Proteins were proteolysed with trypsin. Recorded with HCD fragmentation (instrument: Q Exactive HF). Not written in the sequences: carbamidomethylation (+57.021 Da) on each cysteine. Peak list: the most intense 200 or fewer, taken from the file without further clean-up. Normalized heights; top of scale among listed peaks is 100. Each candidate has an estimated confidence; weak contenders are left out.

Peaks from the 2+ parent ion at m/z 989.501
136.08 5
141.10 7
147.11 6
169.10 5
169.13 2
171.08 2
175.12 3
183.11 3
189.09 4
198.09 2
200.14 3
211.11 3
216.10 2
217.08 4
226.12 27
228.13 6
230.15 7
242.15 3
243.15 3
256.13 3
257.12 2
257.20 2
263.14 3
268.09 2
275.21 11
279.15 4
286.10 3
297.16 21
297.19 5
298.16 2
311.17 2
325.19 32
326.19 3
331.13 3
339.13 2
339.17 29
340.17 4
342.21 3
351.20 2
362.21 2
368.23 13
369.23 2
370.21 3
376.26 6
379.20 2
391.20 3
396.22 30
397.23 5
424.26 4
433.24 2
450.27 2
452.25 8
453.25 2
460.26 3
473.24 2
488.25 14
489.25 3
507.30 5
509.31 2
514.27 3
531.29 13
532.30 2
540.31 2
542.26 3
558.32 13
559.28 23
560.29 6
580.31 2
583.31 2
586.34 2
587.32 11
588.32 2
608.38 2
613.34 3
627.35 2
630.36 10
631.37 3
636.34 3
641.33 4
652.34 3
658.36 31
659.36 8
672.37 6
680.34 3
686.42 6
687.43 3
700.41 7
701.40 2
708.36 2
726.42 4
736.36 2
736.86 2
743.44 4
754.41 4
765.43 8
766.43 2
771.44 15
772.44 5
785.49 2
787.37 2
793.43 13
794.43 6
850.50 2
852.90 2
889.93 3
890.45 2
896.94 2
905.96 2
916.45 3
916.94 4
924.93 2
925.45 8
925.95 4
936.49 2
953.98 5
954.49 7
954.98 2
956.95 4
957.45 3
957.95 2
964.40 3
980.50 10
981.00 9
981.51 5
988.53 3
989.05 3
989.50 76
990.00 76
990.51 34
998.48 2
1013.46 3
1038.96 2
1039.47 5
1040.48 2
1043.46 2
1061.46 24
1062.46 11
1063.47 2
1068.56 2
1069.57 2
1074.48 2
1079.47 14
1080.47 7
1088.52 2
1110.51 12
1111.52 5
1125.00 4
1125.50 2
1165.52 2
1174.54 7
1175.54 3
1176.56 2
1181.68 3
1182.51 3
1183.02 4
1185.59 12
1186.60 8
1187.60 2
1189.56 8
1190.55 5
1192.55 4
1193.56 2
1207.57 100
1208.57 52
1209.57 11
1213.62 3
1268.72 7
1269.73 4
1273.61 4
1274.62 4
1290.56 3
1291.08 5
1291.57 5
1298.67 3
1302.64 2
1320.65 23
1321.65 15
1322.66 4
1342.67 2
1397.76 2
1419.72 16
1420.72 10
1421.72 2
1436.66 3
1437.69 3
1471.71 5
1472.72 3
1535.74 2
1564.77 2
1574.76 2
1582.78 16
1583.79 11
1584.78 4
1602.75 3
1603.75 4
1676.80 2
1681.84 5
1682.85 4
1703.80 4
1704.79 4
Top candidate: APQVYVLPPPEEEMTKK with a sodium ion in place of a proton (+21.982 Da); the site is not settled
Assignment confidence: 0.90
Alternatives: none in contention
Observed mass: 1976.987 Da
Ion assignments: y10 = 1207.57, precursor(2+)+i = 990.00, precursor(2+) = 989.50, y10+i = 1208.57, precursor(2+)+2i = 990.51, int(PQV) = 325.19, b6 = 658.36, b4 = 396.22, int(PQ) = 226.12, b5 = 559.28, y11 = 1320.65, b3 = 297.16, y13 = 1582.78, y12 = 1419.72, b7 = 771.44, y11+i = 1321.65, int(PQVY) = 488.25, a4 = 368.23, a5 = 531.29, y9 = 1110.51, int(PQVYV) = 587.32, y10+2i = 1209.57, y2 = 275.21, y13+i = 1583.79, a6 = 630.36, precursor-H2O(2+) = 980.50, y12+i = 1420.72, precursor-H2O(2+)+i = 981.00, y10-H2O = 1189.56, b6+i = 659.36, int(PQVYVL) = 700.41, int(TK) = 230.15, y16(2+)+i = 954.49, a2 = 141.10, y3 = 376.26, b5+i = 560.29, y1 = 147.11, int(QV) = 228.13, y14 = 1681.84, b7+i = 772.44, y10-H2O+i = 1190.55, b4+i = 397.23, precursor-H2O(2+)+2i = 981.51, b2 = 169.10, y16(2+) = 953.98, y4 = 507.30, y9+i = 1111.52, b13 = 1471.71, immonium Y = 136.08, y13+2i = 1584.78, b3-H2O = 279.15, b14+i = 1603.75, y11+2i = 1322.66, b16(2+)+i = 916.94, b15 = 1703.80, y14+i = 1682.85, b6-NH3 = 641.33, a7 = 743.44, b7-NH3 = 754.41, b16(2+) = 916.45, b14 = 1602.75, y8 = 1013.46, b13+i = 1472.72, int(VY) = 263.14, b5-NH3 = 542.26, int(QVY) = 391.20, a6+i = 631.37, int(QV-CO) = 200.14, int(PQVY)+i = 489.25, int(PQV)+i = 326.19, y5 = 636.34, y11-H2O = 1302.64, a5+i = 532.30, a14 = 1574.76, int(PQVYV)+i = 588.32, int(VYV) = 362.21, y12+2i = 1421.72, b12 = 1342.67, y16(2+)+2i = 954.98, b3+i = 298.16, y13-H2O = 1564.77, y6 = 787.37, y15-NH3(2+) = 896.94, a4+i = 369.23, y2-H2O = 257.20, b4-NH3 = 379.20